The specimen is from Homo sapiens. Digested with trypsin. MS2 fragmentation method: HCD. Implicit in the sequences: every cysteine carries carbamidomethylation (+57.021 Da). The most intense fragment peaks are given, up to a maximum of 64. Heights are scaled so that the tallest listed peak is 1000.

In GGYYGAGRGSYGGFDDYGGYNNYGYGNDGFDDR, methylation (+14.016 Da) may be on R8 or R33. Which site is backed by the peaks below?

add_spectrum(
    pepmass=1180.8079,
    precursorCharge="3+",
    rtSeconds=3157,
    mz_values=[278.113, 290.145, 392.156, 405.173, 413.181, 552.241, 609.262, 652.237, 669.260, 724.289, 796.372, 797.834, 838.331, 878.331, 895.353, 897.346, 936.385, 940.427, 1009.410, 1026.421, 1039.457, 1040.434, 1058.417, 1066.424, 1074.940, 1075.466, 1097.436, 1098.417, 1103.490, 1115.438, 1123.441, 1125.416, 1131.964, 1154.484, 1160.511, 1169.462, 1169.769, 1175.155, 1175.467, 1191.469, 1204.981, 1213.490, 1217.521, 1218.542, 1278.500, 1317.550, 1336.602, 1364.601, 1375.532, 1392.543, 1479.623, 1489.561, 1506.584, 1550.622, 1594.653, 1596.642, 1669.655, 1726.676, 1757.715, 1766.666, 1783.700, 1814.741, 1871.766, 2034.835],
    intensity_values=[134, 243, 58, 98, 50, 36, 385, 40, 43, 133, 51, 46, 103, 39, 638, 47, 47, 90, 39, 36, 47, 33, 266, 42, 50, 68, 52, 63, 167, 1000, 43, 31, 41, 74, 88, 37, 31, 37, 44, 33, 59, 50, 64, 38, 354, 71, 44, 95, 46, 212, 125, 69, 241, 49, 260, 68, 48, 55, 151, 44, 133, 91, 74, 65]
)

The site is R8, and the peptide is written GGYYGAGR(+14.02)GSYGGFDDYGGYNNYGYGNDGFDDR. With the modification on R8 there is a fit to y5 at 609.262, y8 at 895.353 and y10 at 1115.438; with it on R33 there is not.

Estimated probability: 99%
What each peak is: 278.113 b3, 290.145 y2, 392.156 int YNN, 405.173 y3, 552.241 y4, 609.262 y5, 724.289 y6, 796.372 b8, 797.834 b16^2+, 838.331 y7, 878.331 y8-17, 895.353 y8, 936.385 b19^2+, 940.427 b10, 1009.410 b20-17^2+, 1058.417 y9, 1066.424 b21-17^2+, 1074.940 b21^2+, 1097.436 y10-18, 1098.417 y10-17, 1103.490 b11, 1115.438 y10, 1123.441 b22-17^2+, 1131.964 b22^2+, 1160.511 b12, 1204.981 b23-17^2+, 1213.490 b23^2+, 1217.521 b13, 1278.500 y11, 1336.602 a14, 1364.601 b14, 1392.543 y12, 1479.623 b15, 1489.561 y13-17, 1506.584 y13, 1550.622 y29^2+, 1594.653 b16, 1669.655 y14, 1726.676 y15, 1757.715 b17, 1766.666 y16-17, 1783.700 y16, 1814.741 b18, 1871.766 b19, 2034.835 b20